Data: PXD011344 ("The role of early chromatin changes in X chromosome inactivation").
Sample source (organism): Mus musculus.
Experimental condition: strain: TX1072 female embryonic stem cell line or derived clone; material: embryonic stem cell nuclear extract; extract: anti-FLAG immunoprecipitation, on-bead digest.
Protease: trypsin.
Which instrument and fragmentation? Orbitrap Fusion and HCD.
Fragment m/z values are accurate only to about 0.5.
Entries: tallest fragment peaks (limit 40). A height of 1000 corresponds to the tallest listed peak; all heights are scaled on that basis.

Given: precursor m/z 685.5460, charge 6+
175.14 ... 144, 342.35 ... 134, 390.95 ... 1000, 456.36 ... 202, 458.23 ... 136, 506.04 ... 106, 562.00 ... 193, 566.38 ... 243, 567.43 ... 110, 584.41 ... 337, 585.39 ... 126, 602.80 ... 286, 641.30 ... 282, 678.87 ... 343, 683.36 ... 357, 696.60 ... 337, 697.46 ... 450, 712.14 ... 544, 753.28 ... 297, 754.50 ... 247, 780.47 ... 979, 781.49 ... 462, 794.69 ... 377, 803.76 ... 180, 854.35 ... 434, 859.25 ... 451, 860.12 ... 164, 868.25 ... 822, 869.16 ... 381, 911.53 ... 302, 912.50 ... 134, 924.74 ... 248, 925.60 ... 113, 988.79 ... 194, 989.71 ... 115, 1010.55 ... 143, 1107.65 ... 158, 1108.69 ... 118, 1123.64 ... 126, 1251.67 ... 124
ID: NRLVTLPEAIHFLTEIQVLDVRENPSLVMPPKPADR, 99%
Precursor mass error: +0.5 ppm; Protein match: Protein flightless-1 homolog (Flii, Q9JJ28); Precursor neutral mass: 4107.232 Da; Residues the ladder does not order: N1-T5, P7-I10, H11-F12, L19-S26, P31-K32, P33-D35
Fragment ions: y1 at 175.14, y6^2 at 342.35, y7^2 at 390.95, y8^2 at 456.36, y4 at 458.23, y9^2 at 506.04, b5-H2O at 566.38, b5-H2O iso1 at 567.43, b5 at 584.41, b5 iso1 at 585.39, y18^3 at 678.87, y6 at 683.36, b12^2 at 696.60, b6 at 697.46, y19^3 at 712.14, b13^2 at 753.28, y7 at 780.47, y7 iso1 at 781.49, b14^2 at 803.76, b15^2 at 868.25, y8 at 911.53, y8 iso1 at 912.50, b16^2 at 924.74, b17^2 at 988.79, y9 at 1010.55, b10 at 1107.65, b10 iso1 at 1108.69, y10 at 1123.64